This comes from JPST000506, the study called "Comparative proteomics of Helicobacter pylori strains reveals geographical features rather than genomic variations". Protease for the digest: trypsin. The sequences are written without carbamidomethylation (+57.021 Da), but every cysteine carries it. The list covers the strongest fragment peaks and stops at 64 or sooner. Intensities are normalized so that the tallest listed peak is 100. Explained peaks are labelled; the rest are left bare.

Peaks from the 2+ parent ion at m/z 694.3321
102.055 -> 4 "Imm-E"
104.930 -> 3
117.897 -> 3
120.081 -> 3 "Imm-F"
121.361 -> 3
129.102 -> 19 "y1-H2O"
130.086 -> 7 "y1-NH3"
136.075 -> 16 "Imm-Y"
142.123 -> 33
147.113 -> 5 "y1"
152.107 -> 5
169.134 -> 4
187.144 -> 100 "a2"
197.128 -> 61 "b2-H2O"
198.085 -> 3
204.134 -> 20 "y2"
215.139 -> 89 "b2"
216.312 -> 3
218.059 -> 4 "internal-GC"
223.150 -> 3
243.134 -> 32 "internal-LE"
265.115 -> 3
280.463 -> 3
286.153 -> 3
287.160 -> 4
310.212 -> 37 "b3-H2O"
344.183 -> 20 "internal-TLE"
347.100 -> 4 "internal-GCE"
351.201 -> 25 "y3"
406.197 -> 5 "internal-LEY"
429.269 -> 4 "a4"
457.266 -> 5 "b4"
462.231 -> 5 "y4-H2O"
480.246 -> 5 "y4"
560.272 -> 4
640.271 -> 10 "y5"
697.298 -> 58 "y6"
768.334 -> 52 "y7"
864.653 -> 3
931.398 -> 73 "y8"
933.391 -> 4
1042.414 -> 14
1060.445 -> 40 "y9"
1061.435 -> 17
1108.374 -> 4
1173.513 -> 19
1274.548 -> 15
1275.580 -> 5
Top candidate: ITLEYAGCEFGK
Conf.: very high
Modifications: only the fixed ones; Formula: C62H94N14O20S; Precursor mass error: +0.5 ppm; Explained intensity: 82%; Cleavages seen: 10 of 11; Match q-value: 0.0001; Organism: Helicobacter pylori; Precursor neutral mass: 1386.650 Da